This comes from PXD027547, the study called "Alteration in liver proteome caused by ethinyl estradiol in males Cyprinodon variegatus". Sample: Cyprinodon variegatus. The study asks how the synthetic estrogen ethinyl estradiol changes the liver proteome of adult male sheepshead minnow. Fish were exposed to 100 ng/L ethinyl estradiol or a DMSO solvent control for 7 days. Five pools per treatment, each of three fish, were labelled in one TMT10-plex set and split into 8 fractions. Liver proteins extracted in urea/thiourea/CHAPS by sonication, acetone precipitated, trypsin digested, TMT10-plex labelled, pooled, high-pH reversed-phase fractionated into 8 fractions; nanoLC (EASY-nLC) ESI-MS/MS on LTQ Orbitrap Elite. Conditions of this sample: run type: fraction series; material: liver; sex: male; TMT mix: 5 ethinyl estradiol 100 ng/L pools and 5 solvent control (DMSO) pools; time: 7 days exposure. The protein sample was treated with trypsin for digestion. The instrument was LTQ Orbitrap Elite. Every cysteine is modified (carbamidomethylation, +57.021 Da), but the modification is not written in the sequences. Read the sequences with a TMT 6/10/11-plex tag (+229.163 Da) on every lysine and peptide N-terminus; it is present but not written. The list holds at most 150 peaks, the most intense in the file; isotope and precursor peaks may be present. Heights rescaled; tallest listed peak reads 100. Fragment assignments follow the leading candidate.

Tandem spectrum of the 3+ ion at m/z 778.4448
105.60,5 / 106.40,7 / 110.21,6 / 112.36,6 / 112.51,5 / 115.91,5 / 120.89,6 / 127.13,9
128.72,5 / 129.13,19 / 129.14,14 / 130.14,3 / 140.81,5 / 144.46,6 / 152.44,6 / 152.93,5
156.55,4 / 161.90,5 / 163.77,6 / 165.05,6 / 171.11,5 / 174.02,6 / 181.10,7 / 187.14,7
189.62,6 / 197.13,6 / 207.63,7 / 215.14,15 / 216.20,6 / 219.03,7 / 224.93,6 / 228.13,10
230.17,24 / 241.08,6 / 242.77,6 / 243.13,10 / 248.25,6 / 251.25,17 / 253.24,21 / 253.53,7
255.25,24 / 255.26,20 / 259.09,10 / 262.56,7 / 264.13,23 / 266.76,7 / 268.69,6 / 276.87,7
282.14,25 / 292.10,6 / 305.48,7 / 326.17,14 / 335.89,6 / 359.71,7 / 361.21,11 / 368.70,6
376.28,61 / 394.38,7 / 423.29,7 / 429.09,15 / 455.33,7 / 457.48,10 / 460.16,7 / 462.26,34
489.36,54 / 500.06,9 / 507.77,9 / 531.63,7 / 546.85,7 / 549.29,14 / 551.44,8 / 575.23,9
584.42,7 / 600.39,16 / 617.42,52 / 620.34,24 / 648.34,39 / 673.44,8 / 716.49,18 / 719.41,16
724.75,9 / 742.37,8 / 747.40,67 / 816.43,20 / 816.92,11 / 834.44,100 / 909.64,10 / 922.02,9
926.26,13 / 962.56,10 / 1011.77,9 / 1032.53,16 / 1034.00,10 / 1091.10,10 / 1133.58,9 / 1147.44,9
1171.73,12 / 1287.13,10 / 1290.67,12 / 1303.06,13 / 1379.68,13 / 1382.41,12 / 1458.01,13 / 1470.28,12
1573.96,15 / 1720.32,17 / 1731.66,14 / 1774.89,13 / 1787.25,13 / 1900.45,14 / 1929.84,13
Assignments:
127.13	reporter
129.13	reporter
129.14	reporter
130.14	reporter
230.17	whole tag
361.21	b1
376.28	y1
462.26	b2
489.36	y2
600.39	y3-NH3
617.42	y3
620.34	a3
648.34	b3
716.49	y4
719.41	a4
747.40	b4
816.43	b5-H2O
834.44	b5
1032.53	b7
1133.58	b8
Assignment: MTWVSPTTLEELVQLK 99%
Mods: only the fixed ones
Molecular formula: C101[13C]8H179N21[15N]2O30S
Calculated monoisotopic mass: 2332.3118 Da
Mass error: +0.3 ppm
Observed mass: 2332.313 Da
Order not fixed by the main ion series: P6-T7, L9-L12